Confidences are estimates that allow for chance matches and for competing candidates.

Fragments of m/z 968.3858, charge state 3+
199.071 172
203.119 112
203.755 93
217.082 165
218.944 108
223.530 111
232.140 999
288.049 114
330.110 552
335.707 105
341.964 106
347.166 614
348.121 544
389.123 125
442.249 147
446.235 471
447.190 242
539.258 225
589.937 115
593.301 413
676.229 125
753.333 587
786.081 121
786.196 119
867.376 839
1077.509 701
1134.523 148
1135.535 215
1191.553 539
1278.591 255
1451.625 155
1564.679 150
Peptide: DTMVC(+57.02)GGGGAESGC(+57.02)NGDSGGPLNC(+57.02)FVDGR
Match confidence: 0.99
PTMs: carbamidomethylation on C5, carbamidomethylation on C14 and carbamidomethylation on C24; Calculated monoisotopic mass: 2902.1375 Da; Protein's organism: Sparus aurata; Neutral mass: 2902.136 Da; Stretches of unproven order: D1-T2, C5-C14, N15-D17, P21-L22, G28-R29
Identified fragments:
199.071 172 b2-H2O
203.119 112 ?
203.755 93 ?
217.082 165 b2
218.944 108 ?
223.530 111 ?
232.140 999 y2
288.049 114 ?
330.110 552 b3-H2O
335.707 105 ?
341.964 106 ?
347.166 614 y3
348.121 544 b3
389.123 125 internal GC(+57.02)NG
442.249 147 ?
446.235 471 y4
447.190 242 b4
539.258 225 y9^2+
589.937 115 ?
593.301 413 y5
676.229 125 ?
753.333 587 y6
786.081 121 ?
786.196 119 ?
867.376 839 y7
1077.509 701 y9
1134.523 148 y10
1135.535 215 ?
1191.553 539 y11
1278.591 255 y12
1451.625 155 ?
1564.679 150 y15

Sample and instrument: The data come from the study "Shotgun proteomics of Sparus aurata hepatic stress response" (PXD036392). Biological source: Sparus aurata. Liver proteins extracted in urea/thiourea/CHAPS, cleaned up, SP3 digestion with Trypsin/LysC; 500 ng peptides on nanoLC (50 cm C18 EASY-Spray) coupled to Q Exactive, positive-mode DDA top-10 HCD, label-free. Sample details: material: liver; trial: net handling; time: 45 days. Digestion protease: trypsin. Spectra from Q Exactive.